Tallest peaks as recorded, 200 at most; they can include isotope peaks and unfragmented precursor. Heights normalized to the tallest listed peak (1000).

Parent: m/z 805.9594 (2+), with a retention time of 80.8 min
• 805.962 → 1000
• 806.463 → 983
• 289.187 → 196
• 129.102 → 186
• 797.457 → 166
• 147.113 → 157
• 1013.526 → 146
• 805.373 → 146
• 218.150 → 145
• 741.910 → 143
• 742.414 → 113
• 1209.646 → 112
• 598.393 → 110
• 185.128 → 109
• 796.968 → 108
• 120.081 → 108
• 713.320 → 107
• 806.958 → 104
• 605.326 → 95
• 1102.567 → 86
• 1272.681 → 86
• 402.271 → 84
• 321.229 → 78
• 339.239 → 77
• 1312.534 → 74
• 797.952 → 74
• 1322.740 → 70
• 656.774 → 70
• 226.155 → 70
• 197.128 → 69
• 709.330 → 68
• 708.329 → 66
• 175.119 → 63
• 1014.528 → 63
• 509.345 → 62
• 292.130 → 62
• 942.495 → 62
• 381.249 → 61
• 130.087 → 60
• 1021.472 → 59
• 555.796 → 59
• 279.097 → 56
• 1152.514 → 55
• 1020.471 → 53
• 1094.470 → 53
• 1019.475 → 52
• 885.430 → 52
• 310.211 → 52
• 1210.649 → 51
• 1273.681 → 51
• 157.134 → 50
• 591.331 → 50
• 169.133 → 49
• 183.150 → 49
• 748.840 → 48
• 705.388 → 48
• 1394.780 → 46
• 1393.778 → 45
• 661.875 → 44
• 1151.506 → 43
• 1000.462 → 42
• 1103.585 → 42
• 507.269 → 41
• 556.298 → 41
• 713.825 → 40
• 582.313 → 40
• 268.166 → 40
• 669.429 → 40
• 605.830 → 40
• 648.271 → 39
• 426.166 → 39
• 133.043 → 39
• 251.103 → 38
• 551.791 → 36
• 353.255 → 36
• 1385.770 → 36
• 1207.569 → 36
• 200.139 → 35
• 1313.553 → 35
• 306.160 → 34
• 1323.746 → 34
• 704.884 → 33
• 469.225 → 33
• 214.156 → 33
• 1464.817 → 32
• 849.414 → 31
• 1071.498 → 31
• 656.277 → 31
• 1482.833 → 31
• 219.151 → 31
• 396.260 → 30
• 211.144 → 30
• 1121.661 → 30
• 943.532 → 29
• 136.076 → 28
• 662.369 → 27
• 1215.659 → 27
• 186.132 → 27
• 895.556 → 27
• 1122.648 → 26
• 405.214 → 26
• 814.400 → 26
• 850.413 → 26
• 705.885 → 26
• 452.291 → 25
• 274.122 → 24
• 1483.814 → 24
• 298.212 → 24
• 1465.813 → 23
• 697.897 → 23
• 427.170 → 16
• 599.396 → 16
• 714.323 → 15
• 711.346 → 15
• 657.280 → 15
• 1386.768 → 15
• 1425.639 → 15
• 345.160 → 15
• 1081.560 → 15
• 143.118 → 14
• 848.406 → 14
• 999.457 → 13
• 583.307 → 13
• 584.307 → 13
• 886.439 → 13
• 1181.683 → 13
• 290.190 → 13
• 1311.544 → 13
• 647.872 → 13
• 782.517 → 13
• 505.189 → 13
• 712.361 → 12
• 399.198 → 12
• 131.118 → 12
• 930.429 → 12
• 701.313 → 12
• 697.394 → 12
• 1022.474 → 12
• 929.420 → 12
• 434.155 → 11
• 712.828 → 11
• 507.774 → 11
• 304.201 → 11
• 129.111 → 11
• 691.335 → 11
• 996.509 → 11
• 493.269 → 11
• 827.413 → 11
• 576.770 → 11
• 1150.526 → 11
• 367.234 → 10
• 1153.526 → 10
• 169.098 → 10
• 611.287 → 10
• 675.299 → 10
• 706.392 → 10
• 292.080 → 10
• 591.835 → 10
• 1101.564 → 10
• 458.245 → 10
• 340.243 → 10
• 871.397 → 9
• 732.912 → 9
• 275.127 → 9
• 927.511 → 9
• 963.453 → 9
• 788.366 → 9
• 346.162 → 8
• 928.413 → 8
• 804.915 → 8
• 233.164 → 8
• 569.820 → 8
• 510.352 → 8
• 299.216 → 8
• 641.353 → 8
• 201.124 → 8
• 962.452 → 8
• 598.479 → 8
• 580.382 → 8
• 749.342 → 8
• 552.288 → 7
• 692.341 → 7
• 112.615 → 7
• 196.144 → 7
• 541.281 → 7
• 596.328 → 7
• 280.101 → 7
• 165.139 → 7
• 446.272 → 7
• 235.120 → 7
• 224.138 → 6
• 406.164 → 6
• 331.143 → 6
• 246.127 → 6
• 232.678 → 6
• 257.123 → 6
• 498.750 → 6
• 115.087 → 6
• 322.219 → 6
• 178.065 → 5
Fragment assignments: 805.962: parent^2, 806.463: parent^2 M+1, 289.187: y3, 129.102: y1-H2O, 797.457: parent-NH3^2, 147.113: y1, 1013.526: b9, 218.150: y2, 741.910: y14^2, 742.414: y14^2 M+1, 1209.646: b11, 598.393: y6, 185.128: int. IA, 806.958: parent^2 M+2, 605.326: b11^2, 1102.567: y10, 1272.681: y12, 402.271: y4, 321.229: b3-H2O, 339.239: b3, 797.952: parent-NH3^2 M+1, 1322.740: b12, 226.155: b2, 197.128: int. PV, 1014.528: b9 M+1, 509.345: b5, 942.495: b8, 381.249: int. PIGL, 130.087: y1-NH3, 555.796: b10^2, 310.211: int. PVI, 1210.649: b11 M+1, 1273.681: y12 M+1, 157.134: int. IA-CO, 169.133: int. PV-CO, 183.150: int. PI-CO, 1394.780: b13 M+1, 1393.778: b13, 661.875: b12^2, 507.269: b9^2, 556.298: b10^2 M+1, 268.166: int. PIG, 669.429: y7, 605.830: b11^2 M+1, 133.043: Imm-C(cam), 551.791: y10^2, 1385.770: y13, 200.139: y2-H2O, 1323.746: b12 M+1, 1464.817: b14, 1482.833: y14, 219.151: y2 M+1, 396.260: b4, 211.144: int. PI, 1215.659: y11, 186.132: int. IA M+1, 274.122: int. LC[Carbamidomethyl], 1465.813: b14 M+1, 599.396: y6 M+1, 1386.768: y13 M+1, 345.160: int. C[Carbamidomethyl]IA, 290.190: y3 M+1, 782.517: y8, 505.189: int. C[Carbamidomethyl]C[Carbamidomethyl]IA, 701.313: int. PIGLC[Carbamidomethyl]C[Carbamidomethyl], 697.394: b13^2, 434.155: int. LC[Carbamidomethyl]C[Carbamidomethyl], 507.774: b9^2 M+1, 996.509: b9-NH3, 169.098: int. AP, 340.243: b3 M+1, 732.912: b14^2, 275.127: int. LC[Carbamidomethyl] M+1, 510.352: b5 M+1, 201.124: y2-NH3, 552.288: y10^2 M+1, 541.281: int. PIGLC[Carbamidomethyl], 596.328: b11-H2O^2, 331.143: int. GLC[Carbamidomethyl], 246.127: int. LC[Carbamidomethyl]-CO, 498.750: b9-NH3^2
Proposed sequence: KPIGLC[Carbamidomethyl]C[Carbamidomethyl]IAPVIAAK 99%
Elemental formula: C72H127N19O18S2
Share of listed intensity explained: 66%
Bond coverage: 13 of 14
Neutral mass: 1609.904 Da
Order taken from the database: none

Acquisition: organism=Nematostella vectensis. Peptides were generated by digestion with trypsin. The mass spectrometer used was Q Exactive, with HCD as the fragmentation method.